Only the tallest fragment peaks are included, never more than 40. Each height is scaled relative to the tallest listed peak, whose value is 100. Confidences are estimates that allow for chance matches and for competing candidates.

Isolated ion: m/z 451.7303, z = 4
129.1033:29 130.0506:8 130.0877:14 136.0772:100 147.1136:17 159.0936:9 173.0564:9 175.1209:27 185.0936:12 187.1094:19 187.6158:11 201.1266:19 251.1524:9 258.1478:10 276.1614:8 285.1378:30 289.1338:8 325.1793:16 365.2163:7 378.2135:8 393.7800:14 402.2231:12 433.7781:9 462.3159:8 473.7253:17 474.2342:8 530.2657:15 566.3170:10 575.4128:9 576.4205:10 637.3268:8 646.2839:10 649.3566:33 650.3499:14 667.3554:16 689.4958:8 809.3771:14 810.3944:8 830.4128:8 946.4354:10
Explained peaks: y1-H2O (129.1033), y1 (147.1136), y7++ (473.7253), y8++ (530.2657), y6 (809.3771), y1-NH3 (130.0877), b3 (402.2231), b5 (646.2839), y2-H2O (258.1478), y7 (946.4354), imm W (159.0936), b2 (289.1338), y10++ (637.3268)
Top candidate: KC(cam)IEDVIHFAWEEK [99%]
Modifications: carbamidomethylation on C2; Error: +14.4 ppm; Share of listed intensity explained: 28%; Bonds covered: 8 of 13; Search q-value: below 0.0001; Species: Homo sapiens; Precursor neutral mass: 1802.892 Da

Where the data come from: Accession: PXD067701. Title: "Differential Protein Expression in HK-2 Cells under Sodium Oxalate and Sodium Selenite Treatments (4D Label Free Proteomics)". Sample origin: Homo sapiens. Experimental condition: strain: HK-2; material: cells. The sample was digested using trypsin. Acquired on Q Exactive with HCD.